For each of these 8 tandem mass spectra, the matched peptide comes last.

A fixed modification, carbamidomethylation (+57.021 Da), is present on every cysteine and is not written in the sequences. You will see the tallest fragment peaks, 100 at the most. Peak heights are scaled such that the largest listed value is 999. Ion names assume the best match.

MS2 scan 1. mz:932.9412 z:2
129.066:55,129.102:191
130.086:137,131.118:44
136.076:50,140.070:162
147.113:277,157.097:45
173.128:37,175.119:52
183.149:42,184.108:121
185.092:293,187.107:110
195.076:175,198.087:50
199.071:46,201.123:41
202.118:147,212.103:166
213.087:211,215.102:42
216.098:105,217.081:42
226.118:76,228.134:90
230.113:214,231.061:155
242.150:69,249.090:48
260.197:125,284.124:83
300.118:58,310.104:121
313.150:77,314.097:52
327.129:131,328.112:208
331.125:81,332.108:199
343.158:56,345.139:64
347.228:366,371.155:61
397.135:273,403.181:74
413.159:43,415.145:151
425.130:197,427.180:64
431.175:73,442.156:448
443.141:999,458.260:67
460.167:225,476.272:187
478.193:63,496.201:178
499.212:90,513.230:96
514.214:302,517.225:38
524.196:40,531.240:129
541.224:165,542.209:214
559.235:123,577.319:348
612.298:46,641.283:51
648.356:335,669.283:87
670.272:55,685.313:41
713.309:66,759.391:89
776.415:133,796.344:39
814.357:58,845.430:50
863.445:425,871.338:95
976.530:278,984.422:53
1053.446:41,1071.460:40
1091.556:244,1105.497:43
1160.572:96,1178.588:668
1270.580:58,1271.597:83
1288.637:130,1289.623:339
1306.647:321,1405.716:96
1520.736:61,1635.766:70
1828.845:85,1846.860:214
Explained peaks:
| m/z | ion |
|---|---|
| 147.11 | y1 |
| 260.20 | y2 |
| 347.23 | y3 |
| 476.27 | y4 |
| 577.32 | y5 |
| 648.36 | y6 |
| 776.42 | y7 |
| 863.45 | y8 |
| 976.53 | y9 |
| 1091.56 | y10 |
| 1178.59 | y11 |
| 1306.65 | y12 |
| 1405.72 | y13 |
| 1520.74 | y14 |
| 1635.77 | y15 |
| 230.11 | b2 |
| 345.14 | b3 |
| 460.17 | b4 |
| 559.24 | b5 |
| 129.10 | y1-18 |
| 130.09 | y1-17 |
| 458.26 | y4-18 |
| 759.39 | y7-17 |
| 845.43 | y8-18 |
| 1160.57 | y11-18 |
| 1288.64 | y12-18 |
| 1289.62 | y12-17 |
| 212.10 | b2-18 |
| 213.09 | b2-17 |
| 327.13 | b3-18 |
| 328.11 | b3-17 |
| 442.16 | b4-18 |
| 443.14 | b4-17 |
| 541.22 | b5-18 |
| 542.21 | b5-17 |
| 669.28 | b6-18 |
| 670.27 | b6-17 |
| 871.34 | b8-18 |
| 984.42 | b9-18 |
| 1071.46 | b10-18 |
| 202.12 | a2 |
| 531.24 | a5 |
| 173.13 | LS-28 internal |
| 187.11 | DV-28 internal |
| 198.09 | QS-18 internal |
| 199.07 | TD-18 internal |
| 201.12 | LS internal |
| 215.10 | DV internal |
| 216.10 | QS internal |
| 217.08 | TD internal |
| 228.13 | VQ internal |
| 231.06 | DD internal |
| 314.10 | TDD-18 internal |
| 331.13 | QSD internal |
| 332.11 | TDD internal |
| 343.16 | DVQ internal |
| 403.18 | SDLS internal |
| 431.18 | TDDV internal |
Top candidate: QTDDVQSDLSQATESLK
Assignment confidence: 99%
Chemical formula: C75H125N21O34
Protein match: Ubiquitin-like protein ATG12 (LOC118264464, A0A2H1VRJ5)
Location: 6-22
Species: Spodoptera frugiperda

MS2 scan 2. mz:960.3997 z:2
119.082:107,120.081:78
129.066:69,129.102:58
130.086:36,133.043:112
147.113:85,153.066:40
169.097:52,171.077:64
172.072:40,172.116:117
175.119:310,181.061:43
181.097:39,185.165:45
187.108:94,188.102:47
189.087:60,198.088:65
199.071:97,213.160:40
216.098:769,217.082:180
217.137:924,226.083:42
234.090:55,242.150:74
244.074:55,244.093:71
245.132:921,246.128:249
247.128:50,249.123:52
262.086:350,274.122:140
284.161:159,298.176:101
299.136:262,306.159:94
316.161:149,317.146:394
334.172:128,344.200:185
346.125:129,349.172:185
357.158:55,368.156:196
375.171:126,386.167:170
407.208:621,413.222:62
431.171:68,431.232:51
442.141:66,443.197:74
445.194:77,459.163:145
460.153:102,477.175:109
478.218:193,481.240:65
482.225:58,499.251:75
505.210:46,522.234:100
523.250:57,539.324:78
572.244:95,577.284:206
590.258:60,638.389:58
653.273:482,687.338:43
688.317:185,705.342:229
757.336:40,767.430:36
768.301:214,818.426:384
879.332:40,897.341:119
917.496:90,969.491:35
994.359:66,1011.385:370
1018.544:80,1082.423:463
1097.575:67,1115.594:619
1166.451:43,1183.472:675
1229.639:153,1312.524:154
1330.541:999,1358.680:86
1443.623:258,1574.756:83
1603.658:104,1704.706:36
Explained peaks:
| m/z | ion |
|---|---|
| 175.12 | y1 |
| 306.16 | y2 |
| 407.21 | y3 |
| 522.23 | y4 |
| 653.27 | y5 |
| 768.30 | y6 |
| 897.34 | y7 |
| 1011.39 | y8 |
| 1082.42 | y9 |
| 1183.47 | y10 |
| 1330.54 | y11 |
| 1443.62 | y12 |
| 1603.66 | y13 |
| 1704.71 | y14 |
| 216.10 | b2 |
| 317.15 | b3 |
| 477.18 | b4 |
| 590.26 | b5 |
| 505.21 | y4-17 |
| 879.33 | y7-18 |
| 994.36 | y8-17 |
| 1166.45 | y10-17 |
| 1312.52 | y11-18 |
| 198.09 | b2-18 |
| 199.07 | b2-17 |
| 299.14 | b3-18 |
| 459.16 | b4-18 |
| 460.15 | b4-17 |
| 572.24 | b5-18 |
| 188.10 | a2 |
| 189.09 | DT-28 internal |
| 217.08 | DT internal |
| 226.08 | NE-18 internal |
| 234.09 | TC-28 internal |
| 244.07 | TC-18 internal |
| 244.09 | NE internal |
| 246.13 | CI-28 internal |
| 249.12 | FT internal |
| 262.09 | TC internal |
| 274.12 | CI internal |
| 357.16 | TCI-18 internal |
| 375.17 | TCI internal |
| 120.08 | imm(F) |
| 133.04 | imm(C(cam)) |
Top candidate: TNTCIFTANEDMDTMR
Assignment confidence: 99%
Chemical formula: C76H122N22O30S3

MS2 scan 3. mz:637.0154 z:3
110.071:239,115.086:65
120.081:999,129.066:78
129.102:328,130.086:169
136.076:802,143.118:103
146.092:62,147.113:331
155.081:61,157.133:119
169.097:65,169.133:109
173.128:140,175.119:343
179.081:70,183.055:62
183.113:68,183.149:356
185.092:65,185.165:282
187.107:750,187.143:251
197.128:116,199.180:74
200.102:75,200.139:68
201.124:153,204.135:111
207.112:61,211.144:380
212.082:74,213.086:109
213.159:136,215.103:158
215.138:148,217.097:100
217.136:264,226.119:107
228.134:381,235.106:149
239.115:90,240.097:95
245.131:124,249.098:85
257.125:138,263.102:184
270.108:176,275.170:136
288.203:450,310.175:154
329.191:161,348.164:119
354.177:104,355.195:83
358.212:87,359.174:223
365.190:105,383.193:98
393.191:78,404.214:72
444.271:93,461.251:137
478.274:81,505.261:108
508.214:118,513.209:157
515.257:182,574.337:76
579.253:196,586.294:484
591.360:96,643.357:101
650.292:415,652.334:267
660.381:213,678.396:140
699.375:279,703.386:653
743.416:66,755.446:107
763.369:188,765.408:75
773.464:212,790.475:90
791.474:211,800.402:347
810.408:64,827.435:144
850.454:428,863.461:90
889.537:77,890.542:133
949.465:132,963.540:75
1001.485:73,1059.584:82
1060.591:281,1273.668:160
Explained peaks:
| m/z | ion |
|---|---|
| 175.12 | y1 |
| 393.19 | y3 |
| 508.21 | y4 |
| 579.25 | y5 |
| 650.29 | y6 |
| 763.37 | y7 |
| 365.19 | b3 |
| 478.27 | b4 |
| 591.36 | b5 |
| 678.40 | b6 |
| 791.47 | b7 |
| 890.54 | b8 |
| 329.19 | y3-64 |
| 515.26 | y5-64 |
| 586.29 | y6-64 |
| 699.38 | y7-64 |
| 827.44 | y8-64 |
| 1001.49 | y9-18 |
| 249.10 | b2-17 |
| 348.16 | b3-17 |
| 461.25 | b4-17 |
| 574.34 | b5-17 |
| 660.38 | b6-18 |
| 773.46 | b7-18 |
| 110.07 | imm(H) |
Top candidate: QHVLLSLVQQLAADM[+15.9949]AR
Assignment confidence: 99%
Chemical formula: C82H141N25O25S

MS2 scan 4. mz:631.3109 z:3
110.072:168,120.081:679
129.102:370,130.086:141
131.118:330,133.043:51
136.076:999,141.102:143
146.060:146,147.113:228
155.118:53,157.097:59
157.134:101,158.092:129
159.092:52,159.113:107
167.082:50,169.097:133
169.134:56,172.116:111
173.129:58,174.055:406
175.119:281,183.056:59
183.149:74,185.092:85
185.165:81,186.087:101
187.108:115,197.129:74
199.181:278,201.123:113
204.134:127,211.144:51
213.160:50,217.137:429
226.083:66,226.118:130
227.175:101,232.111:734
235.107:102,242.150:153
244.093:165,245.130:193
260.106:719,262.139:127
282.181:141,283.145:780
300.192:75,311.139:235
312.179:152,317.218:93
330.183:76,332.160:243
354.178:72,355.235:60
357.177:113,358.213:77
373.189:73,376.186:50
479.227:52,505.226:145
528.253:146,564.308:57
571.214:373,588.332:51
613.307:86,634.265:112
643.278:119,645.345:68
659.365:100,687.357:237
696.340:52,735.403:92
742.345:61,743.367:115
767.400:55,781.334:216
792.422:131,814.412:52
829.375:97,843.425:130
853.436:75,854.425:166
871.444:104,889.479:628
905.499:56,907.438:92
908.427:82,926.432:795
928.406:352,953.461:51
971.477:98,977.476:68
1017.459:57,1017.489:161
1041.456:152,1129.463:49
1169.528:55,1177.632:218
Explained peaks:
| m/z | ion |
|---|---|
| 175.12 | y1 |
| 312.18 | y2 |
| 528.25 | y4 |
| 643.28 | y5 |
| 742.35 | y6 |
| 829.38 | y7 |
| 926.43 | y8 |
| 1041.46 | y9 |
| 1169.53 | y10 |
| 311.14 | b2 |
| 158.09 | y1-17 |
| 908.43 | y8-18 |
| 283.15 | a2 |
| 282.18 | LSV-18 internal |
| 300.19 | LSV internal |
| 357.18 | LQD internal |
| 110.07 | imm(H) |
| 120.08 | imm(F) |
| 136.08 | imm(Y) |
Top candidate: YFLSVLQDPSVDSEHR
Assignment confidence: 99%
Chemical formula: C84H126N22O28
Protein match: LOW QUALITY PROTEIN: regulatory-associated protein of mTOR (LOC118264499, A0A9R0F4Z6)
Location: 525-540
Species: Spodoptera frugiperda

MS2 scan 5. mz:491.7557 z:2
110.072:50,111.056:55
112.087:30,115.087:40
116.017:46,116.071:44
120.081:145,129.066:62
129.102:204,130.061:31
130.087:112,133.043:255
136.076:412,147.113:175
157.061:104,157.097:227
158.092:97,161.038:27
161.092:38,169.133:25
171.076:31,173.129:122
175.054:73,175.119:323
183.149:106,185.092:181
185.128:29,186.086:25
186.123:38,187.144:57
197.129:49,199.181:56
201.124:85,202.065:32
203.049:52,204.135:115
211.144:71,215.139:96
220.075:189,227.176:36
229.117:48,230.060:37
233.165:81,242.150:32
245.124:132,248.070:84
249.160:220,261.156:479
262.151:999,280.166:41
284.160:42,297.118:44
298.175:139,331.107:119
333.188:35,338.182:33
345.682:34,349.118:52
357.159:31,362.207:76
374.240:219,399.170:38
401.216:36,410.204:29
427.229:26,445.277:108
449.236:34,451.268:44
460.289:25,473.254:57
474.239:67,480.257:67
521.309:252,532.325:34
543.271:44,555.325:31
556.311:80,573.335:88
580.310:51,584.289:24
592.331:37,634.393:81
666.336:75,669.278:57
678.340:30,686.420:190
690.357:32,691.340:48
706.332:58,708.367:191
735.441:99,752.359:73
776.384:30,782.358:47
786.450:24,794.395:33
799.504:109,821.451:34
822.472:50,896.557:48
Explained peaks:
| m/z | ion |
|---|---|
| 147.11 | y1 |
| 204.14 | y2 |
| 261.16 | y3 |
| 374.24 | y4 |
| 521.31 | y5 |
| 634.39 | y6 |
| 735.44 | y7 |
| 822.47 | y8 |
| 248.07 | b2 |
| 349.12 | b3 |
| 129.10 | y1-18 |
| 130.09 | y1-17 |
| 186.12 | y2-18 |
| 230.06 | b2-18 |
| 331.11 | b3-18 |
| 133.04 | a1 |
| 220.08 | a2 |
| 362.21 | TIF internal |
| 449.24 | STIF internal |
| 120.08 | imm(F) |
Top candidate: CSTIFIGGK
Assignment confidence: 99%
Chemical formula: C43H71N11O13S

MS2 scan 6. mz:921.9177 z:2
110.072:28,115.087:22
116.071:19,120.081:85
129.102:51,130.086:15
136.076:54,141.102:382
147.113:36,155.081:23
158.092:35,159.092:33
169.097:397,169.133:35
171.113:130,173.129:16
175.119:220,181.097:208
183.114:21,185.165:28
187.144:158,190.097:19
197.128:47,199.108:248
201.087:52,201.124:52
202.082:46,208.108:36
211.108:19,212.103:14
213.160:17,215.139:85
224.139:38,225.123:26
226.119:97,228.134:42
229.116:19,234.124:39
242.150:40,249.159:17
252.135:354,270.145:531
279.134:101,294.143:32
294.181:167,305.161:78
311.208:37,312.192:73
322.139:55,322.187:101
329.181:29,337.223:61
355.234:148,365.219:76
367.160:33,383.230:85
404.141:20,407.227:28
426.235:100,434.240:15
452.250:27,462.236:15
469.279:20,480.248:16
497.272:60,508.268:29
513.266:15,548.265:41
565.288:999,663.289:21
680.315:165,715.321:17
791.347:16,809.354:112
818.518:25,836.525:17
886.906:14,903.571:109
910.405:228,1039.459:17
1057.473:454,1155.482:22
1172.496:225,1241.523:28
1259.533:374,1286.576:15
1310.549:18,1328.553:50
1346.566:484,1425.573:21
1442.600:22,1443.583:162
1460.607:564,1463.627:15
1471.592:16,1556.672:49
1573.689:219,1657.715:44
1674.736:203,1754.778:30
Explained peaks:
| m/z | ion |
|---|---|
| 175.12 | y1 |
| 322.19 | y2 |
| 508.27 | y3 |
| 565.29 | y4 |
| 680.32 | y5 |
| 809.35 | y6 |
| 910.41 | y7 |
| 1057.47 | y8 |
| 1172.50 | y9 |
| 1259.53 | y10 |
| 1346.57 | y11 |
| 1460.61 | y12 |
| 1573.69 | y13 |
| 1674.74 | y14 |
| 169.10 | b2 |
| 270.15 | b3 |
| 383.23 | b4 |
| 497.27 | b5 |
| 158.09 | y1-17 |
| 305.16 | y2-17 |
| 548.27 | y4-17 |
| 663.29 | y5-17 |
| 791.35 | y6-18 |
| 1039.46 | y8-18 |
| 1155.48 | y9-17 |
| 1241.52 | y10-18 |
| 1328.55 | y11-18 |
| 1442.60 | y12-18 |
| 1443.58 | y12-17 |
| 1556.67 | y13-17 |
| 1657.72 | y14-17 |
| 1754.78 | y15-17 |
| 252.14 | b3-18 |
| 365.22 | b4-18 |
| 480.25 | b5-17 |
| 141.10 | a2 |
| 242.15 | a3 |
| 355.23 | a4 |
| 469.28 | a5 |
| 171.11 | PT-28 internal |
| 181.10 | PT-18 internal |
| 187.14 | TL-28 internal |
| 197.13 | TL-18 internal |
| 199.11 | PT internal |
| 202.08 | NS internal |
| 215.14 | TL internal |
| 228.13 | LN internal |
| 294.18 | PTL-18 internal |
| 312.19 | PTL internal |
| 329.18 | TLN internal |
| 404.14 | NSSD internal |
| 426.24 | PTLN internal |
| 513.27 | PTLNS internal |
| 120.08 | imm(F) |
| 159.09 | imm(W) |
Top candidate: APTLNSSDFTEDGWFR
Assignment confidence: 99%
Chemical formula: C82H115N21O28
Protein match: Malonate--CoA ligase ACSF3, mitochondrial (LOC118277378, A0A9R0DG07)
Location: 494-509
Species: Spodoptera frugiperda

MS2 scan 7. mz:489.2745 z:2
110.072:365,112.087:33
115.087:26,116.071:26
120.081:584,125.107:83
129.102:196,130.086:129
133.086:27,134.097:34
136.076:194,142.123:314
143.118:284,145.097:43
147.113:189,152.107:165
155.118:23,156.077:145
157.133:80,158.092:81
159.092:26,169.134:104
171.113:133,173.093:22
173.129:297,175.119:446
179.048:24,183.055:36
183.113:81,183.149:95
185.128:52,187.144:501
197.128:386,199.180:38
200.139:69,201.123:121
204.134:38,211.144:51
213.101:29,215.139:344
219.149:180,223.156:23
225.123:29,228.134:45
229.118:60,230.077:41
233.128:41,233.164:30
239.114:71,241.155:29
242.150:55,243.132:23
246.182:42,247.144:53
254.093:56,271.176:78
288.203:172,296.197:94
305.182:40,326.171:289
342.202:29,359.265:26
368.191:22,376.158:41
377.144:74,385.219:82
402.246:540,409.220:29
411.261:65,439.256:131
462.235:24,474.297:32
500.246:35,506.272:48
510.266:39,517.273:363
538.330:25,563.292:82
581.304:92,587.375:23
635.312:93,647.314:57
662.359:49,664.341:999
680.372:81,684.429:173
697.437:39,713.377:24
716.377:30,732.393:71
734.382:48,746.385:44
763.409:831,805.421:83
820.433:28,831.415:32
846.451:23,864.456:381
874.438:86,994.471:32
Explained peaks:
| m/z | ion |
|---|---|
| 175.12 | y1 |
| 288.20 | y2 |
| 402.25 | y3 |
| 517.27 | y4 |
| 664.34 | y5 |
| 763.41 | y6 |
| 864.46 | y7 |
| 215.14 | b2 |
| 158.09 | y1-17 |
| 271.18 | y2-17 |
| 385.22 | y3-17 |
| 500.25 | y4-17 |
| 647.31 | y5-17 |
| 746.39 | y6-17 |
| 846.45 | y7-18 |
| 197.13 | b2-18 |
| 296.20 | b3-18 |
| 187.14 | a2 |
| 173.13 | TV-28 internal |
| 183.11 | TV-18 internal |
| 200.14 | NL-28 internal |
| 201.12 | TV internal |
| 219.15 | VF-28 internal |
| 228.13 | NL internal |
| 230.08 | DN internal |
| 247.14 | VF internal |
| 377.14 | FDN internal |
| 112.09 | imm(R-17) |
| 120.08 | imm(F) |
Top candidate: LTVFDNLR
Assignment confidence: 99%
Chemical formula: C44H72N12O13

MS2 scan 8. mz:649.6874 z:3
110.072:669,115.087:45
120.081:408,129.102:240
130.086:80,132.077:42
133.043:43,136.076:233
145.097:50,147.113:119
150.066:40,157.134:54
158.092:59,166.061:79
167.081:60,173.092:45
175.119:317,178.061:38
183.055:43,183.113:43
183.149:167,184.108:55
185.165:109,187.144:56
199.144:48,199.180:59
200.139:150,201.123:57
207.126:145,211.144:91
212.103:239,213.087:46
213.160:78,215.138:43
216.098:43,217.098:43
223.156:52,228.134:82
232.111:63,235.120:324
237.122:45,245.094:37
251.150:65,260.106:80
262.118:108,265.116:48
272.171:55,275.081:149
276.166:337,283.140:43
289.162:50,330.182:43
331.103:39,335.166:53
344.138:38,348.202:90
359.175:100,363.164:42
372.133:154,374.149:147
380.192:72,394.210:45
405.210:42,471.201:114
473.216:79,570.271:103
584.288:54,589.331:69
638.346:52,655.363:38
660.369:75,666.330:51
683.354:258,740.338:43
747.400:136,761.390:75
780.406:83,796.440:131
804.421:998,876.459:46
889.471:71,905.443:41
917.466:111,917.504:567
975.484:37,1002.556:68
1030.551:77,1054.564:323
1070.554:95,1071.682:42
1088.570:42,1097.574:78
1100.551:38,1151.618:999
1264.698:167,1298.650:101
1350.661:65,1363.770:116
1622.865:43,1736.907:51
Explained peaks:
| m/z | ion |
|---|---|
| 175.12 | y1 |
| 276.17 | y2 |
| 405.21 | y3 |
| 589.33 | y5 |
| 660.37 | y6 |
| 747.40 | y7 |
| 804.42 | y8 |
| 917.50 | y9 |
| 1054.56 | y10 |
| 1151.62 | y11 |
| 1264.70 | y12 |
| 1363.77 | y13 |
| 1622.87 | y15 |
| 1736.91 | y16 |
| 211.14 | b2 |
| 584.29 | b5 |
| 683.35 | b6 |
| 796.44 | b7 |
| 1030.55 | b9 |
| 158.09 | y1-17 |
| 666.33 | b6-17 |
| 876.46 | b8-17 |
| 183.15 | a2 |
| 655.36 | a6 |
| 1002.56 | a9 |
| 184.11 | PN-28 internal |
| 185.17 | VL-28 internal |
| 199.14 | VV internal |
| 207.13 | PH-28 internal |
| 212.10 | PN internal |
| 213.16 | VL internal |
| 216.10 | GSA internal |
| 223.16 | HI-28 internal |
| 232.11 | CV-28 internal |
| 235.12 | PH internal |
| 251.15 | HI internal |
| 260.11 | CV internal |
| 275.08 | NC internal |
| 348.20 | LPH internal |
| 359.18 | CVV internal |
| 372.13 | PNC internal |
| 374.15 | NCV internal |
| 471.20 | PNCV internal |
| 473.22 | NCVV internal |
| 570.27 | PNCVV internal |
| 110.07 | imm(H) |
| 133.04 | imm(C(cam)) |
Top candidate: LPNCVVLPHIGSAAIETR
Assignment confidence: 99%
Chemical formula: C85H143N25O25S

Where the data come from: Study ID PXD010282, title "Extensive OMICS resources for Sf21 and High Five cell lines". The study's record names Spodoptera frugiperda and Trichoplusia ni. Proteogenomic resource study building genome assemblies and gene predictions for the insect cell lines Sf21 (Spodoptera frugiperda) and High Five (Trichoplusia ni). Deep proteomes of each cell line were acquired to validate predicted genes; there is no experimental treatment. Peptides were generated by digestion with trypsin. Fragment peaks have been charge-reduced to 1+ wherever their charge could be determined.